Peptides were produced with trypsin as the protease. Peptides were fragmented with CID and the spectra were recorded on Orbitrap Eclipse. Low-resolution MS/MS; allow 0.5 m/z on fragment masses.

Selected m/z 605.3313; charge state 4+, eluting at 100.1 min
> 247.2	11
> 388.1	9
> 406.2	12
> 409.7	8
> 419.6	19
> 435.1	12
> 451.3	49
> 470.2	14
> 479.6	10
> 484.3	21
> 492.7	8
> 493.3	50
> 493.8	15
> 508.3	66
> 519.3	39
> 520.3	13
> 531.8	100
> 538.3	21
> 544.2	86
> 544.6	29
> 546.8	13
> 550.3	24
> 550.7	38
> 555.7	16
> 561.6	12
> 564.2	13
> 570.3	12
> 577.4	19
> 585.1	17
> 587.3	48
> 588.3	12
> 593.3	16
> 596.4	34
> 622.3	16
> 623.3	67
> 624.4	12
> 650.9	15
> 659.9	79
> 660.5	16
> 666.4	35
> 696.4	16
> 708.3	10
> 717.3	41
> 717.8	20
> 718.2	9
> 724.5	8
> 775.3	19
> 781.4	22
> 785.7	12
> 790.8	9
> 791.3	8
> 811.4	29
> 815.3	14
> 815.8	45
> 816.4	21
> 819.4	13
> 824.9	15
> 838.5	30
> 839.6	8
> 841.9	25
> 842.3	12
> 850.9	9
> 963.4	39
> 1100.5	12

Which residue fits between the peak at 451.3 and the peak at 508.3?
The step is 57.0; glycine (G) has residue mass 57.0 and matches it.

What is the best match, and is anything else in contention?
(tmtpro)-TLFDGFDPATAELLDGK(tmtpro)
Chance of being right: 99%

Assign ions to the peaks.
y1 (451.3), y2 (508.3), y3 (623.3), y10^2 (659.9), y11^2 (717.3), y12^2 (790.8), y13^2 (819.4), b1 (406.2), b2 (519.3), b3 (666.4), b4 (781.4), b5 (838.5), b7 (1100.5), b12^2 (785.7), b13^2 (841.9), b2+i (520.3), y3+i (624.4), b5+i (839.6)

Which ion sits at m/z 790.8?
The peak at m/z 790.8 comes from y12^2, that is, the last 12 residues (FDPATAELLDGK), charge 2+.

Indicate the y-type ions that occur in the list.
y1, y2, y3, y10, y11, y12 and y13.